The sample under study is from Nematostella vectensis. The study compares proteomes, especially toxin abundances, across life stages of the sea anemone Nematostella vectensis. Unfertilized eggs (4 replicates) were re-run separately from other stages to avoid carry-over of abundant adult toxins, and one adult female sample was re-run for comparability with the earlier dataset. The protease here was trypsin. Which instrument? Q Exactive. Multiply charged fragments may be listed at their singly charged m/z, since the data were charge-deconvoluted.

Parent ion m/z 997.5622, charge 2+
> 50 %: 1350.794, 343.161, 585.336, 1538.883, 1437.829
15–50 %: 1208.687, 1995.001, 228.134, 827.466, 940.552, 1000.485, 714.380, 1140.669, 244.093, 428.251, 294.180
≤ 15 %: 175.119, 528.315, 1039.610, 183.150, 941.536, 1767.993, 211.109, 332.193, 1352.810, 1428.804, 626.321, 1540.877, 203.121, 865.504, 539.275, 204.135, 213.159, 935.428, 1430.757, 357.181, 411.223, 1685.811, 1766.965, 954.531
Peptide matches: {"VQDITSPITVLLEGPVGAGK": "firm, 99%"}
Modifications: none | Chemical formula: C89H152N22O29 | Intensity explained: 70% | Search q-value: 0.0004 | Protein match: Vesicle-fusing ATPase (NEMVEDRAFT_v1g171134, A7SJ74) | Protein positions: 529-548 | Taxon: Nematostella vectensis | Precursor neutral mass: 1993.110 Da
Fragment ions: y2 = 204.135, y4 = 332.193, y6 = 528.315, y7 = 585.336, y8 = 714.380, y9 = 827.466, y10 = 940.552, y11 = 1039.610, y12 = 1140.669, y14 = 1350.794, y15 = 1437.829, y16 = 1538.883, y18 = 1766.965, b2 = 228.134, b3 = 343.161, b2-17 = 211.109, b5-18 = 539.275, b6-18 = 626.321, VL internal = 213.159, QD internal = 244.093